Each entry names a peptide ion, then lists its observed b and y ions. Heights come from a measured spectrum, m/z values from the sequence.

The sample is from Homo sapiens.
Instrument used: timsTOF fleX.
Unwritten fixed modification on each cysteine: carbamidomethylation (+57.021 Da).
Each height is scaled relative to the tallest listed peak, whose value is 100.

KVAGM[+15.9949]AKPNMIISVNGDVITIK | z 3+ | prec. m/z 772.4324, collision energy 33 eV
785.9258   42 = b15^2+
921.4843   50 = b18^2+
958.5568   15 = y9
978.0262   47 = b19^2+
980.5339   15 = y18^2+
1009.0447   75 = y19^2+
1028.5502   100 = b20^2+
1044.5328   33 = b10
1044.5632   32 = y20^2+
1045.5887   74 = y10
1094.0974   88 = y21^2+
1158.6729   50 = y11

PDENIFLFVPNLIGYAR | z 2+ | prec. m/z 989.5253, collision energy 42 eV
829.4091   19 = b7
903.5047   72 = y8
976.4775   81 = b8
1002.5731   92 = y9
1075.5459   100 = b9
1149.6415   83 = y10
1286.6416   64 = b11

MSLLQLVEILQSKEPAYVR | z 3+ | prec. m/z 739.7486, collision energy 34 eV
886.9989   100 = y15^2+
914.5016   40 = b8
943.5410   89 = y16^2+
1027.5856   35 = b9
1043.5990   82 = y18^2+

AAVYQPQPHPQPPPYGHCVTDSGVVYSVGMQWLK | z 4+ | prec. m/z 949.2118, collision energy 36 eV
861.4651   15 = y7
948.4971   25 = y8
1089.5476   100 = b10
1111.5604   16 = y9
1210.6289   26 = y10
1217.6062   7 = b11

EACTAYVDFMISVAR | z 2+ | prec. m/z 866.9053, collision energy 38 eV
910.3611   52 = b8
938.4764   100 = y8
1037.5448   40 = y9
1057.4296   51 = b9
1200.6082   24 = y10

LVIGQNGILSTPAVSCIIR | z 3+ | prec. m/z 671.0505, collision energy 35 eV
552.2975   45 = y10^2+
795.4723   15 = b8
818.4553   15 = y7
908.5564   97 = b9
915.5081   76 = y8
995.5884   100 = b10
1016.5557   62 = y9
1096.6361   46 = b11
1103.5878   97 = y10

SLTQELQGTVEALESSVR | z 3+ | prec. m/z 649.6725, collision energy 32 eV
823.4232   83 = y15^2+
873.9471   52 = y16^2+
890.4578   44 = y8
930.4891   22 = y17^2+
958.4840   89 = b9
989.5262   56 = y9
1057.5524   48 = b10
1090.5739   57 = y10
1147.5953   100 = y11

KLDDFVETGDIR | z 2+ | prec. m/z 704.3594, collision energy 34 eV
288.2030   12 = y2
690.3417   10 = y6
789.4101   14 = y7
847.4196   11 = b7
936.4785   28 = y8
948.4673   38 = b8
1005.4888   22 = b9
1051.5055   100 = y9
1120.5157   66 = b10
1166.5323   30 = y10

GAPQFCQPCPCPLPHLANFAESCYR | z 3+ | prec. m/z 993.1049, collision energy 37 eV
966.4393   100 = b17^2+
966.4482   81 = y16^2+
1046.4182   67 = b9
1046.4360   38 = y8
1046.4635   41 = y17^2+
1094.9899   92 = y18^2+
1096.9950   55 = b19^2+

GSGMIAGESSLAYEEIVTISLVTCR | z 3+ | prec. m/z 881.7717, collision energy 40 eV
848.4658   38 = y7
877.3720   68 = b10
949.5135   86 = y8
990.4561   62 = b11
1048.5819   82 = y9
1061.4932   53 = b12
1099.5541   100 = y20^2+
1161.6660   37 = y10

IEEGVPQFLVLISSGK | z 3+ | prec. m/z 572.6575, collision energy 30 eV
816.5189   16 = y8
900.4462   80 = b8
963.5873   61 = y9
1013.5302   41 = b9
1091.6459   100 = y10
1188.6987   53 = y11

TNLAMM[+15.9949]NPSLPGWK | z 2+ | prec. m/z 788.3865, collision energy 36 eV
792.3379   64 = b7
898.4781   62 = y8
976.4227   21 = b9
1045.5135   100 = y9
1089.5067   62 = b10

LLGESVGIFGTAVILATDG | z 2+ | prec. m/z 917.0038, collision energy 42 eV
860.4724   84 = y9
916.5139   81 = b9
917.4938   100 = y10
973.5353   84 = b10
1064.5623   84 = y11